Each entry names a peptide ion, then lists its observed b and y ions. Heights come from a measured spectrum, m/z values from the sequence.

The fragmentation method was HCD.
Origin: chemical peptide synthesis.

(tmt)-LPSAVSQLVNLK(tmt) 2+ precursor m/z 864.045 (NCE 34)
343.254 100 b1
376.276 25 y1
440.307 3 b2
489.360 12 y2
527.339 4 b3
598.376 12 b4
603.403 26 y3
692.922 12 y11++
697.445 12 b5
702.471 15 y4
784.477 4 b6
815.555 9 y5
912.535 8 b7
943.614 5 y6
1025.619 8 b8
1030.646 18 y7
1124.688 7 b9
1129.714 5 y8
1200.751 3 y9
1238.731 4 b10
1287.783 2 y10
1351.815 4 b11
1384.836 47 y11

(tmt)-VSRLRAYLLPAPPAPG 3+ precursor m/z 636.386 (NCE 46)
173.092 100 y2
244.129 2 y3
329.239 5 b1
341.182 2 y4
421.282 3 b5++
438.235 8 y5
456.801 1 b6++
538.332 13 b7++
572.372 16 b3
594.874 25 b8++
651.416 22 b9++
685.456 1 b4
699.943 22 b10++
735.461 14 b11++
783.988 1 b12++
832.514 2 b13++
1075.657 1 b7
1188.741 1 b8

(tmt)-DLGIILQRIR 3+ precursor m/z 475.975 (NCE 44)
175.119 25 y1
288.203 8 y2
343.227 3 y5++
345.197 27 b1
399.769 3 y6++
456.311 2 y7++
458.281 18 b2
484.822 4 y8++
515.303 100 b3
541.364 11 y9++
569.861 3 b8++
572.363 3 y4
626.403 3 b9++
628.387 35 b4
685.447 7 y5
741.471 8 b5
798.531 4 y6
968.636 2 y8

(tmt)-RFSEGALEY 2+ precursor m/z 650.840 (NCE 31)
182.081 19 y1
311.124 4 y2
375.211 11 b4++
386.271 5 b1
403.722 7 b5++
439.240 35 b6++
495.782 48 b7++
560.303 100 b8++
620.372 2 b3
749.414 5 b4
806.436 7 b5
877.473 42 b6
990.557 26 b7
1119.600 17 b8

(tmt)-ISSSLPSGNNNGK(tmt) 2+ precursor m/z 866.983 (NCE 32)
343.254 34 b1
376.276 13 y1
430.286 14 b2
433.297 13 y2
508.770 8 y8++
517.318 12 b3
547.340 9 y3
604.350 50 b4
661.383 6 y4
717.434 61 b5
775.426 5 y5
832.447 12 y6
901.519 6 b7
919.479 7 y7
958.541 2 b8
1016.532 100 y8
1072.584 3 b9
1129.616 14 y9
1186.627 4 b10
1216.648 8 y10
1300.669 3 b11
1303.680 10 y11
1390.712 28 y12

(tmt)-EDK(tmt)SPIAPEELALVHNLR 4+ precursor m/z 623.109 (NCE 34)
175.119 5 y1
270.156 15 y4++
288.203 3 y2
319.690 8 y5++
359.213 1 b1
376.232 6 y6++
402.246 10 y3
411.751 6 y7++
416.252 3 b3++
459.768 14 b4++
468.293 3 y8++
474.240 4 b2
508.295 2 b5++
539.305 38 y4
564.837 38 b6++
600.355 100 b7++
638.373 32 y5
645.862 5 y11++
713.403 33 b9++
734.744 2 b16+++
751.457 29 y6
777.924 82 b10++
822.494 33 y7
834.466 25 b11++
869.985 26 b12++
926.527 5 b13++
935.578 8 y8
1064.621 4 y9
1128.667 2 b6
1199.704 5 b7
1290.716 2 y11

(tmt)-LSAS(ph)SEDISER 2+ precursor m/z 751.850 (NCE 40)
175.119 88 y1
304.162 8 y2
343.254 38 b1
391.194 12 y3
430.286 33 b2
501.323 14 b3
504.278 100 y4
619.305 19 y5
835.379 8 y7

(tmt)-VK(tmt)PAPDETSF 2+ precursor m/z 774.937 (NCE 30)
166.086 4 y1
253.118 9 y2
329.239 16 b1
354.166 2 y3
533.837 100 b6++
598.358 54 b7++
648.882 80 b8++
686.497 31 b2
692.398 61 b9++
695.288 14 y6
854.586 19 b4
863.378 15 y8
1066.666 3 b6
1195.709 4 b7
1220.636 7 y9

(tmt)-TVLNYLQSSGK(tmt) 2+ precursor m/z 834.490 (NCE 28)
331.218 70 b1
376.276 29 y1
430.286 92 b2
433.297 51 y2
520.329 36 y3
543.370 100 b3
607.361 87 y4
657.413 80 b4
735.420 76 y5
820.477 76 b5
848.504 72 y6
933.561 52 b6
1011.567 37 y7
1061.619 33 b7
1125.610 49 y8
1148.651 16 b8
1238.694 31 y9
1292.705 8 b10
1337.763 14 y10

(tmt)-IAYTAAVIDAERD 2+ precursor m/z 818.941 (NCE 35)
290.146 23 y2
343.254 56 b1
414.291 44 b2
419.188 3 y3
490.226 100 y4
577.355 21 b3
605.253 7 y5
678.402 17 b4
718.337 6 y6
749.440 20 b5
752.422 12 b12++
817.405 5 y7
820.477 41 b6
888.442 9 y8
919.545 23 b7
959.479 11 y9
1032.629 5 b8
1060.527 14 y10
1147.656 17 b9
1218.693 2 b10
1223.590 16 y11
1294.627 35 y12
1347.736 2 b11

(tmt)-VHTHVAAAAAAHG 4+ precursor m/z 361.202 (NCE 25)
284.135 49 y3
292.175 12 b6+++
352.706 100 b4++
355.172 27 y4
402.240 60 b5++
426.210 34 y5
437.758 73 b6++
466.298 8 b2
473.277 34 b7++
497.247 27 y6
508.796 8 b8++
567.345 14 b3
568.284 15 y7
704.404 11 b4

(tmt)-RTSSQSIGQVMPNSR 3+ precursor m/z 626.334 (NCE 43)
175.119 85 y1
193.639 5 b1++
237.127 8 y4++
244.163 4 b2++
262.151 13 y2
302.647 2 y5++
331.195 8 b4++
376.194 8 y3
386.271 6 b1
395.224 37 b5++
438.740 53 b6++
473.247 100 y4
495.283 15 b7++
523.793 27 b8++
587.823 56 b9++
604.287 50 y5
637.357 10 b10++
661.383 11 b4
703.356 38 y6
789.442 11 b5
876.474 19 b6
888.436 53 y8
1001.520 7 y9
1046.579 10 b8
1088.552 5 y10
1174.638 8 b9